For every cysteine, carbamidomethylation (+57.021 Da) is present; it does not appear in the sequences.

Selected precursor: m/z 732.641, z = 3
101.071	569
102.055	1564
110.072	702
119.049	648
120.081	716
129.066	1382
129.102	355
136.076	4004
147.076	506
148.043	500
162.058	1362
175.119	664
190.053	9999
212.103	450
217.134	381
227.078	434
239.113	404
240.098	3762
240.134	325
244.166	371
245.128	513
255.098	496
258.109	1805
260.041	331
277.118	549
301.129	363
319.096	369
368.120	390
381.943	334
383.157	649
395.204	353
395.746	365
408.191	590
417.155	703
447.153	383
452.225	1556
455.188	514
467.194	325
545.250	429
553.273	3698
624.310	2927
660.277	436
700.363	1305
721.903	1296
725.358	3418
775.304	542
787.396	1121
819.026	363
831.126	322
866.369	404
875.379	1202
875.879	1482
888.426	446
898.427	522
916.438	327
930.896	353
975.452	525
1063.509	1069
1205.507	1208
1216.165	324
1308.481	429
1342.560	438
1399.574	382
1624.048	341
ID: [+42.0106]-M[+15.9949]EQPFYHDDSYTATGYGR
Match confidence: secure, 99%
Modifications: acetylation on the N-terminus and oxidation on M1 | Calculated mass: 2194.8902 Da | From protein: Transcription factor JunB (JUNB, P17275) | Location: 5-22 | Taxon: Homo sapiens | Precursor neutral mass: 2194.901 Da | Residues the ladder does not order: P4-Y6, Y16-G17
Ion assignments: 175.12 [y1], 395.20 [y3], 452.23 [y4], 553.27 [y5], 624.31 [y6], 725.36 [y7], 888.43 [y8], 975.45 [y9], 1205.51 [y11], 1342.56 [y12], 875.38 [y15^2], 190.05 [b1], 319.10 [b2], 447.15 [b3], 1308.48 [b10], 866.37 [y15-H2O^2], 930.90 [y16-NH3^2], 255.10 [b2-CH4SO], 383.16 [b3-CH4SO], 162.06 [a1], 217.13 [int. PF-CO], 240.10 [int. EQ-H2O], 245.13 [int. PF], 258.11 [int. EQ], 301.13 [int. YH], 368.12 [int. HDD], 408.19 [int. PFY], 545.25 [int. PFYH], 660.28 [int. PFYHD], 775.30 [int. PFYHDD], 101.07 [immonium Q], 102.06 [immonium E], 110.07 [immonium H], 120.08 [immonium F], 136.08 [immonium Y], 875.88 [y15^2 iso1]

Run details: organism=Homo sapiens. Sample conditions: strain: U2OS; material: cells; method: Q Exactive HF; fraction: F1. The protease used was trypsin. The spectra were recorded with HCD fragmentation.